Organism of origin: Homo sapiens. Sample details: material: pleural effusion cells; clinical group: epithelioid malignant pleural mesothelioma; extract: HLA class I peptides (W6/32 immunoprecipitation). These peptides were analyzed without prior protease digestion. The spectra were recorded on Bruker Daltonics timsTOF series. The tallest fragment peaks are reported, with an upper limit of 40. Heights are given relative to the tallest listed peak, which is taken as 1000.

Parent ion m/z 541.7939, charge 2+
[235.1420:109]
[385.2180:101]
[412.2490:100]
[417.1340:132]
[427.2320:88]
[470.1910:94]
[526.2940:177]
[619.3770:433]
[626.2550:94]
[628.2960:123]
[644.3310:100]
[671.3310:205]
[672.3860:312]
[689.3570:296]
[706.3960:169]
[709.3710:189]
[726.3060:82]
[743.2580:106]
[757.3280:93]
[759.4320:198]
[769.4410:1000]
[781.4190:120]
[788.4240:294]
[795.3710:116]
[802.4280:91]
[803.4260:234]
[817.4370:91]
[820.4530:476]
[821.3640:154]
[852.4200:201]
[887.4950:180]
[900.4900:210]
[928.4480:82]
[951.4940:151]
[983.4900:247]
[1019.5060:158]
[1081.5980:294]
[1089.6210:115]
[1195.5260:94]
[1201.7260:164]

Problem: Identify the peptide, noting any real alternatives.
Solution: VYNSPKVYL [99%]

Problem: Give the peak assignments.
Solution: a2 (235.14), SPKV internal (412.25), NSPK internal (427.23), y5 (619.38), b6 (689.36), y6 (706.40), b7 (788.42), y7-H2O (802.43), y7-NH3 (803.43), y7 (820.45), b8 (951.49)
Another precursor seems to contribute: SPMPPSEVKL (2+, m/z 542.78): y6 (672.39), b7 (726.31), y7 (769.44), y8 (900.49)